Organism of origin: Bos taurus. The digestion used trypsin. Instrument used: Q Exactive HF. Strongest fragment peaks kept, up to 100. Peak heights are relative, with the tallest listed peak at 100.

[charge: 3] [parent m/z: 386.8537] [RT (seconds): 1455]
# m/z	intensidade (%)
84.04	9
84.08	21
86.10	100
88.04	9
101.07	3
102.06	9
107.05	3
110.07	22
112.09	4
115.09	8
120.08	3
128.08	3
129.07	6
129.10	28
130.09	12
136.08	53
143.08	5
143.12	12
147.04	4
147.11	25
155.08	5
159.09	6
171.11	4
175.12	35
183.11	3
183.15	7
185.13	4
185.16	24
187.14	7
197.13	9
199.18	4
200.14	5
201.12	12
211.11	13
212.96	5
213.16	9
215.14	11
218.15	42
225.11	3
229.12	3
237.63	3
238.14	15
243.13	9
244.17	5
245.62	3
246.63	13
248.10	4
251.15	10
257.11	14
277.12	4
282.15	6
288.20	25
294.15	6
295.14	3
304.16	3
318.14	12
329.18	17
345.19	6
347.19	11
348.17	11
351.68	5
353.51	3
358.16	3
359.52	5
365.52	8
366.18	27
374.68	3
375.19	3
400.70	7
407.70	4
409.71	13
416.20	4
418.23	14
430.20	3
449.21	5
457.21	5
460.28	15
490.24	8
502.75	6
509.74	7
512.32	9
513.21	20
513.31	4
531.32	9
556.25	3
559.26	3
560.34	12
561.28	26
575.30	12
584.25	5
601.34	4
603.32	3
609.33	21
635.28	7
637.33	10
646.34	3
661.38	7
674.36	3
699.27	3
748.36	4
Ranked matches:
1. HLDM[Oxidation]ADLEAK (0.99)
Monoisotopic mass: 1157.5387 Da
Mass error: +0.5 ppm
Cleavages seen: 8 of 9
Protein's organism: Bos taurus
Observed mass: 1157.539 Da
Stretches of unproven order: H1-L2
Matched peaks: y1 (147.11), y2 (218.15), y3 (347.19), y4 (460.28), y5 (575.30), y6 (646.34), b2 (251.15), b3 (366.18), b4 (513.21), b4++ (257.11), b5 (584.25), y1-H2O (129.10), y1-NH3 (130.09), y2-H2O (200.14), y2-NH3 (201.12), y3-H2O (329.18), b3-H2O (348.17), b4-CH4SO (449.21), b4-H2O++ (248.10), b6-CH4SO (635.28), b7-CH4SO (748.36), a5 (556.25), precursor-CH4SO+++ (365.52), internal-DLE (358.16), imm E-H2O (84.04), imm K-NH3 (84.08), imm L/I (86.10), imm D (88.04), imm E (102.06), imm H (110.07)